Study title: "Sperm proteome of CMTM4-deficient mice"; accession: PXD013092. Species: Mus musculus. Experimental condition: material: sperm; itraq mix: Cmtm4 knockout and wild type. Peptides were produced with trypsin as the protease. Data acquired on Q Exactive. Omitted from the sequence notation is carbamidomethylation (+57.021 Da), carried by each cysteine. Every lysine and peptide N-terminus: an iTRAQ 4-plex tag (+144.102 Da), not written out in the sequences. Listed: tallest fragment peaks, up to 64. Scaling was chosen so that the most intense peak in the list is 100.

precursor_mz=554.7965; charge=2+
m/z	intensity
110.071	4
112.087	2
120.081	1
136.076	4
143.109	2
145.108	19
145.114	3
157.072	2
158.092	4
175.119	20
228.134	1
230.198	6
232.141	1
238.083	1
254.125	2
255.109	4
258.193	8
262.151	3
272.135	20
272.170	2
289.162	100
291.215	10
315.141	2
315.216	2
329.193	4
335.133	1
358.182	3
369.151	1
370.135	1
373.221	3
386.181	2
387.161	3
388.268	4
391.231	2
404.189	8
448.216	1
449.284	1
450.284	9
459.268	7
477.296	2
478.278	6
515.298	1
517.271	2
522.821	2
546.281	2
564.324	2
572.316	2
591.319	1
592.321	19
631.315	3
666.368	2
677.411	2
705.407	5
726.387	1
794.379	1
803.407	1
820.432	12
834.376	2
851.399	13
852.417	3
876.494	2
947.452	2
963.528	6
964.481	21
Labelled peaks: 289.162 is y_2, 175.119 is y_1, 272.135 is y_2-NH3, 592.321 is b_4, 145.108 is whole tag, 851.399 is y_7, 820.432 is b_6, 450.284 is a_3, 404.189 is y_3, 258.193 is b_1, 478.278 is b_3, 230.198 is a_1, 705.407 is b_5, 136.076 is immonium Y, 158.092 is y_1-NH3, 631.315 is y_5, 387.161 is y_3-NH3, 677.411 is a_5, 386.181 is y_3-H2O, 112.087 is immonium R-NH3, 546.281 is precursor-NH3++, 564.324 is a_4, 517.271 is y_4, 834.376 is y_7-NH3, 315.216 is b_2, 803.407 is b_6-NH3, 335.133 is internal GYN, 228.134 is internal NL, 794.379 is y_6, 448.216 is internal GYNL
Best candidate: LGYNLN(deam)NR, probability 99%
Modified residues: deamidation on N6
Calculated mass: 1107.5795 Da
Explained intensity: 72%
From protein: L-amino-acid oxidase (Il4i1, O09046)
Position in protein: 165-172
Observed mass: 1107.578 Da
Order taken from the database: none